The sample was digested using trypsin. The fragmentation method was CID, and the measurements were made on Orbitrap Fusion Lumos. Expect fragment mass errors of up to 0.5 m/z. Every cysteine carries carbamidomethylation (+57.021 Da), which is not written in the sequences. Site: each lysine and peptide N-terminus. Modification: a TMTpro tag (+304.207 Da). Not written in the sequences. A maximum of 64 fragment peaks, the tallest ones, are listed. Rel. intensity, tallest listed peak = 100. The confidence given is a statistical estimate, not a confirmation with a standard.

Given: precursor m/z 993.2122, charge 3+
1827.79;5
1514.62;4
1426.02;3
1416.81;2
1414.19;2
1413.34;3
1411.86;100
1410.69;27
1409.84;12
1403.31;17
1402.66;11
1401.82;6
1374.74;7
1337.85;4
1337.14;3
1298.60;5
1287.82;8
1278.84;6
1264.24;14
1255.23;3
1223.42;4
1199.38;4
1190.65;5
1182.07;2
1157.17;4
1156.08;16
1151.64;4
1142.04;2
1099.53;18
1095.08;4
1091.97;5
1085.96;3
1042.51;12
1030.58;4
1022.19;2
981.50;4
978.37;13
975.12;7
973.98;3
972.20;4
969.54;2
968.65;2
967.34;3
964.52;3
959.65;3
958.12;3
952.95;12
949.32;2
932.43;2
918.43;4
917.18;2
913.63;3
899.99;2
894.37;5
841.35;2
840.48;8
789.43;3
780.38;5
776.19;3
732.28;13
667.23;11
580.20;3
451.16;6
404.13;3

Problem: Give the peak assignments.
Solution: 451.16: y1 +K, 580.20: y2 +E, 667.23: y3 +S, 780.38: y4 +L, 894.37: y5 +N, 1151.64: y7 +EQ, 1298.60: y8 +F, 1514.62: y10 +SE, 973.98: y11++ +K, 1030.58: y12++ +L, 1095.08: y13++ +E, 1287.82: y16++ +QEQ, 404.13: b1 +V, 789.43: b4 +QEQ, 918.43: b5 +E, 732.28: b7++ +LK, 840.48: b9++ +SE, 978.37: b11++ +FE, 1042.51: b12++ +Q, 1099.53: b13++ +N, 1156.08: b14++ +L, 1264.24: b16++ +SE, 1410.69: y9-NH3

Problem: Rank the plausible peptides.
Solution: VQEQELKSEFEQNLSEK
Reliability: 99%
Alternative assignments: none close